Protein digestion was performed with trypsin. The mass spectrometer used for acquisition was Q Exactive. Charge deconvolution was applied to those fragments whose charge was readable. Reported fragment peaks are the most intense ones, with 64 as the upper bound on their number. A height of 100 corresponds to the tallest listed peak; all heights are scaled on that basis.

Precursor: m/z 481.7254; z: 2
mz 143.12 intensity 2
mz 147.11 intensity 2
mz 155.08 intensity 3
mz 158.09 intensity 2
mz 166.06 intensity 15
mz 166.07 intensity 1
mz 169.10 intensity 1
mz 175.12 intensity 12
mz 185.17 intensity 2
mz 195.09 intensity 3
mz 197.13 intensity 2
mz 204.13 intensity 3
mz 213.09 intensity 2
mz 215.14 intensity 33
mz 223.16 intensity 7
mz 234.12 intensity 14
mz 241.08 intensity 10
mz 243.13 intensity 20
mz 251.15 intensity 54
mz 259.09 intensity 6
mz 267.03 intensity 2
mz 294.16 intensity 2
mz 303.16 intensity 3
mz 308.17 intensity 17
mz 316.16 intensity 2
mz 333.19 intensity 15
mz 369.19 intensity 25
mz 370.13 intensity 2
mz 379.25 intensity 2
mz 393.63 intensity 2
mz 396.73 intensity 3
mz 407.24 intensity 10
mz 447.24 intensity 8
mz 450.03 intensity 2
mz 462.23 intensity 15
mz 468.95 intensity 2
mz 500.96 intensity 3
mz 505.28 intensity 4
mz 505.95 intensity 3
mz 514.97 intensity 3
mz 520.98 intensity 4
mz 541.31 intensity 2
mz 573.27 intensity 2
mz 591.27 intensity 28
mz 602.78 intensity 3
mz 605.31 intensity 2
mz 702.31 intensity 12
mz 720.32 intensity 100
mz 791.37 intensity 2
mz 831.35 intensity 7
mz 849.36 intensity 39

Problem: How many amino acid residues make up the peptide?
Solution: 8 residues long.

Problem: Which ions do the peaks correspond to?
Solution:
mz,ion
175.12,y1 +R
333.19,y3 +SA
462.23,y4 +E
591.27,y5 +E
720.32,y6 +E
849.36,y7 +E
243.13,b2 +LE
158.09,y1-NH3
316.16,y3-NH3
573.27,y5-H2O
702.31,y6-H2O
831.35,y7-H2O
215.14,a2
241.08,int EE-H2O
259.09,int EE

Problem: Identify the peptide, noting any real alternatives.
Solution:
1. LEEEESAR: 99%

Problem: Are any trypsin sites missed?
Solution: No.

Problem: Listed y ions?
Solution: y1, y3, y4, y5, y6 and y7.

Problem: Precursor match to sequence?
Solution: m/z calculated: 481.7249. Resulting error: +1.0 ppm.